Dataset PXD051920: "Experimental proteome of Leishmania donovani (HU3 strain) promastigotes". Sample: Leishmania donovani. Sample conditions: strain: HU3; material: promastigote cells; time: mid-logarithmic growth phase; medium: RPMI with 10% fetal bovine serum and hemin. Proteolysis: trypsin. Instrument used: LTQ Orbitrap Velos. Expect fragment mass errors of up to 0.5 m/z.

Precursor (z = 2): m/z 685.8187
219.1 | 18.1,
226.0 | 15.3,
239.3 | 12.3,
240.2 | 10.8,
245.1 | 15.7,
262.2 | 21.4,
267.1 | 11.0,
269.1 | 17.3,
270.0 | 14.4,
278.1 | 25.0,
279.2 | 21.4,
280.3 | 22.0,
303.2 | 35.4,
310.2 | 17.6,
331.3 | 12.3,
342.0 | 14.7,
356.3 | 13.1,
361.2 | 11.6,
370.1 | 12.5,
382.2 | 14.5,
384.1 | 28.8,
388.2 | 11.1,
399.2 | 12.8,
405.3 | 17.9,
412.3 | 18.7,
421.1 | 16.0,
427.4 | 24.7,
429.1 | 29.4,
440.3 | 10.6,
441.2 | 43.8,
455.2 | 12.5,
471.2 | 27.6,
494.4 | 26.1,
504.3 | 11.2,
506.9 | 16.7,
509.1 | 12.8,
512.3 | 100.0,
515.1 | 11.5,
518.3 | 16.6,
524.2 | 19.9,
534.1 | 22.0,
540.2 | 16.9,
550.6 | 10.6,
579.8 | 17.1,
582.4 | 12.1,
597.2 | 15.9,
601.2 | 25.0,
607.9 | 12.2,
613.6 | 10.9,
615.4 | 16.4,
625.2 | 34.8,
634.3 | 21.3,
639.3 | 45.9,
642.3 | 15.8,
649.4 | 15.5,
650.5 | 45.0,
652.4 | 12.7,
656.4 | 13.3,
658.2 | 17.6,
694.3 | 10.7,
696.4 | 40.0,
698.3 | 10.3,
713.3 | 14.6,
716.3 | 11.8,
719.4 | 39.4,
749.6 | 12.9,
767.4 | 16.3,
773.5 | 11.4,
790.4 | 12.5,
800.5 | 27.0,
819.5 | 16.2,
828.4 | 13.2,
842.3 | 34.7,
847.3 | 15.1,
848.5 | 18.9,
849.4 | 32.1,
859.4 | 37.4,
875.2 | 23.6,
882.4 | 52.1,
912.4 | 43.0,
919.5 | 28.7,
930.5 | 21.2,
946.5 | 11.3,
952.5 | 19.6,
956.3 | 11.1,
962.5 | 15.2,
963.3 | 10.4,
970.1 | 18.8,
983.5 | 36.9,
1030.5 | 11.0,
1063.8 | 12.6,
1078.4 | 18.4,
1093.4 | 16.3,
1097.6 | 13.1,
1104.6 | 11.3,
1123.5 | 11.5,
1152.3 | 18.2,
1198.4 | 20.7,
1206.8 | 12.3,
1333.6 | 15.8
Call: GSENTDAALAYMK
ID confidence: 99%
Modifications: none | Matched intensity: 26% | Bonds covered: 9 of 12 | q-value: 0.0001
Peak annotations:
278.1 y2
370.1 b4-H2O
388.2 b4
441.2 y3
471.2 b5-H2O
512.3 y4
625.2 y5
696.4 y6
767.4 y7
859.4 b9
882.4 y8
912.4 b10-H2O
930.5 b10
983.5 y9
1097.6 y10